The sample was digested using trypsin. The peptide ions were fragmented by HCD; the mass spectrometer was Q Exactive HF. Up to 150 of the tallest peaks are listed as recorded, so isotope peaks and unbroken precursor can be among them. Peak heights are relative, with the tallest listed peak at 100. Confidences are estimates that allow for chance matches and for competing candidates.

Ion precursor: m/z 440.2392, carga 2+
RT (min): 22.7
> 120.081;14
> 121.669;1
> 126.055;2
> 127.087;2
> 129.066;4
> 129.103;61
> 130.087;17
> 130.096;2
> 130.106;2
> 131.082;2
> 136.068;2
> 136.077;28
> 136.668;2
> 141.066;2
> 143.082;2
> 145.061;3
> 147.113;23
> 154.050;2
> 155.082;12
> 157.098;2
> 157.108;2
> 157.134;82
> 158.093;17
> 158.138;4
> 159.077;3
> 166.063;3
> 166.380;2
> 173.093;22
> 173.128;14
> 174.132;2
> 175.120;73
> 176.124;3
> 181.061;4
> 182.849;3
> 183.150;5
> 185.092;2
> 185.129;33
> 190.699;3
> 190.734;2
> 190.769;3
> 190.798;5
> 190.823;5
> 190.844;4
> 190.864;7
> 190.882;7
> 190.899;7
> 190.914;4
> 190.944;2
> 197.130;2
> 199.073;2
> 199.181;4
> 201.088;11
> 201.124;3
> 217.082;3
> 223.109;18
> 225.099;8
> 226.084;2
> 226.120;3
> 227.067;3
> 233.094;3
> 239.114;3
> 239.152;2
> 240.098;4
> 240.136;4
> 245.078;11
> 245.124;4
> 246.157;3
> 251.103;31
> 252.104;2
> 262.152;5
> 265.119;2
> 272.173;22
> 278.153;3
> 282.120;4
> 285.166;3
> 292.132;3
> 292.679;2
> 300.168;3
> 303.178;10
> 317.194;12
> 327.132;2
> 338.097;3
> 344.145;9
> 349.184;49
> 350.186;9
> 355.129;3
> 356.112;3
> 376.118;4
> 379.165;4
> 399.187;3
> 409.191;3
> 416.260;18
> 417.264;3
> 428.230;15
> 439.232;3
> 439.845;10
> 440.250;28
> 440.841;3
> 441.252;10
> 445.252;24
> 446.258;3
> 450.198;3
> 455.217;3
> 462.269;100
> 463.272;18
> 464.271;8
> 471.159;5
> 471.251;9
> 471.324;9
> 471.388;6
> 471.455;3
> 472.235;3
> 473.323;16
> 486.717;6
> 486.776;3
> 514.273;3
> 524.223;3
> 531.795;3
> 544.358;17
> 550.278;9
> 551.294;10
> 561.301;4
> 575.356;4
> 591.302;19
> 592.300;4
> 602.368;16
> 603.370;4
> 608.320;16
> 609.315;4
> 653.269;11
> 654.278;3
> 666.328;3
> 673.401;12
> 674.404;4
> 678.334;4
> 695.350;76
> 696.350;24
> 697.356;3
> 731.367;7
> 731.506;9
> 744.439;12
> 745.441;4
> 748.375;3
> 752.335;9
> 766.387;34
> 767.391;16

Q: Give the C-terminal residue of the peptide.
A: Arginine [R].

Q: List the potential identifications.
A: LASYQAAR
Confidence in the match: 99%
Close rivals: n/a

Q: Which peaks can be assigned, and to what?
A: 157.134 a2, 695.350 y6, 175.120 y1, 766.387 y7, 185.129 b2, 136.077 Y immonium, 696.350 y6 M+1, 445.252 y4, 158.093 y1-NH3, 767.391 y7 M+1, 608.320 y5, 428.230 y4-NH3, 317.194 y3, 158.138 a2 M+1, 379.165 SYQ internal, 748.375 y7-H2O, 446.258 y4 M+1, 697.356 y6 M+2, 246.157 y2, 176.124 y1 M+1, 450.198 ASYQ internal, 300.168 y3-NH3, 157.108 y1-H2O
Probably co-isolated: AEQDEAEKLQR (3+, m/z 439.55): 201.088 b2, 303.178 y2, 416.260 y3, 544.358 y4, 673.401 y5, 744.439 y6